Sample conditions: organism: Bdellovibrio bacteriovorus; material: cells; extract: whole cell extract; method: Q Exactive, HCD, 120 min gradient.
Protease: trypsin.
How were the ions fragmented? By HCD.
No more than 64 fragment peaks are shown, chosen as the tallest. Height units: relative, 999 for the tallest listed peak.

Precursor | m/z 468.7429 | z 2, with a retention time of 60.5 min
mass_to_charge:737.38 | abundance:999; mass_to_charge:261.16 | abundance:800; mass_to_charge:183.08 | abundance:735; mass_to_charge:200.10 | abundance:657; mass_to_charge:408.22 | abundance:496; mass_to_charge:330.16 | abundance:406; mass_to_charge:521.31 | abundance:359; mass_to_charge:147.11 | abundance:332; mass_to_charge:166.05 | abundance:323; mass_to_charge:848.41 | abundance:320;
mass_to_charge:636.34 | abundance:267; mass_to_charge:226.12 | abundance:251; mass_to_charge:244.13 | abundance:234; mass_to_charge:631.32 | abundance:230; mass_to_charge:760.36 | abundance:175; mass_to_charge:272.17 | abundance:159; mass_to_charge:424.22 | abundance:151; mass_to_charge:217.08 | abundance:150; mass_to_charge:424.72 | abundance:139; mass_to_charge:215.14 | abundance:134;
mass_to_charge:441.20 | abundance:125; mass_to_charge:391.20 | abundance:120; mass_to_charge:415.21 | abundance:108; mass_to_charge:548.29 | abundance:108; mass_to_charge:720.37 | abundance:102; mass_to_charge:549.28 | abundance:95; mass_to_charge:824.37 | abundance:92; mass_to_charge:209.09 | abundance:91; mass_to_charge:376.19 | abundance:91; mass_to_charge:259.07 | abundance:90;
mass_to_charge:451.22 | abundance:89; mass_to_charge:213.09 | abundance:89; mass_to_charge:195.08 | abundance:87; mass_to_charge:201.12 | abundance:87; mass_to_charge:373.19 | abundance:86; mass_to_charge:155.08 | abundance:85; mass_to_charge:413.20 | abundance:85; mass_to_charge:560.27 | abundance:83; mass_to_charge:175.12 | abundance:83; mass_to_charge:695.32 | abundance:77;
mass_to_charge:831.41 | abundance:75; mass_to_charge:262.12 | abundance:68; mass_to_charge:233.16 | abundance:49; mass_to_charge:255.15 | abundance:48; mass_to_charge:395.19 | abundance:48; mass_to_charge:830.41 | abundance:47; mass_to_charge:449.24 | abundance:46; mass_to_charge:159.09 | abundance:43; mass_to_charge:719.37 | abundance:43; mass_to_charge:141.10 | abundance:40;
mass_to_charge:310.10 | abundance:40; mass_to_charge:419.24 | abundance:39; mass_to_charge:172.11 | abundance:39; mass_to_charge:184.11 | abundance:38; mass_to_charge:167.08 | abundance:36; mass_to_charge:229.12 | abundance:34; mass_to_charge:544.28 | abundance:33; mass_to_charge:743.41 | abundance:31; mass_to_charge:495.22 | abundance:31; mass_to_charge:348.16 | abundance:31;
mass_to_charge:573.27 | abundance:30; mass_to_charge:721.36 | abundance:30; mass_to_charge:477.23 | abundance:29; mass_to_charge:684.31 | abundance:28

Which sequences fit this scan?
AQTDLFNK
Match probability: 99%
Other contenders: none in contention

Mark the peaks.
147.11: y1; 172.11: a2; 183.08: b2-NH3; 200.10: b2; 201.12: internal DL-CO; 217.08: internal TD; 229.12: internal DL; 244.13: y2-NH3; 261.16: y2; 262.12: internal FN; 330.16: internal TDL; 376.19: internal DLF; 391.20: y3-NH3; 408.22: y3; 424.22: y7-H2O²⁺; 477.23: internal TDLF; 521.31: y4; 636.34: y5; 719.37: y6-H2O; 737.38: y6; 848.41: y7-NH3

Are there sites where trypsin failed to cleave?
There are none.

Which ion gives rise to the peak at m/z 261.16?
m/z 261.16: y2, the last 2 residues (NK), charge 1+.

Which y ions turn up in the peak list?
y1, y2, y3, y4, y5 and y6.

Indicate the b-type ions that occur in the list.
b2.